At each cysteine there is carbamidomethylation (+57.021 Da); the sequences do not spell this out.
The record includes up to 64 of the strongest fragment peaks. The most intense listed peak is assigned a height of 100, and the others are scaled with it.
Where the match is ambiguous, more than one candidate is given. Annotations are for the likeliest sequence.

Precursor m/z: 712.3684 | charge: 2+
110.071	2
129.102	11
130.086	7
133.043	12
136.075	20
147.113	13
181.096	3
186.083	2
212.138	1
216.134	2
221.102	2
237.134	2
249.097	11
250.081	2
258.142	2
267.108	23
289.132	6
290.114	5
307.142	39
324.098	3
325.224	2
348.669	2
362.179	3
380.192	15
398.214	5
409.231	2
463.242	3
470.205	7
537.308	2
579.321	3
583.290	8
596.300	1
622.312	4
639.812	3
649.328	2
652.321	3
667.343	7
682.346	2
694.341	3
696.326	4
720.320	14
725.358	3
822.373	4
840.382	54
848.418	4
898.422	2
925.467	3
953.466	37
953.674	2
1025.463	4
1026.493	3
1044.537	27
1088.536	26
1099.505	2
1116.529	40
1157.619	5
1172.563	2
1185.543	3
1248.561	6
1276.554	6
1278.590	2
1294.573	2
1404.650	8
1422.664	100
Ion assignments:
147.11	y1 +K
720.32	y6
848.42	y7 +K
1044.54	y9 +PV
1157.62	y10 +L
267.11	b2 +EH
380.19	b3 +L
129.10	y1-H2O
130.09	y1-NH3
258.14	y2-H2O
249.10	b2-H2O
362.18	b3-H2O
325.22	int PVK
110.07	imm H
Peptide call: EHLPVKPDTMEK
Reliability: highly likely, 90%
Backbone bonds with an ion: 5 of 11
Order taken from the database: E1-H2, P4-V5, P7-E11

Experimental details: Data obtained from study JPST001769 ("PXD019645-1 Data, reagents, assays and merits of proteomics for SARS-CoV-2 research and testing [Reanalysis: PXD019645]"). Digested with trypsin. Tandem mass spectra were obtained on Orbitrap Fusion Lumos.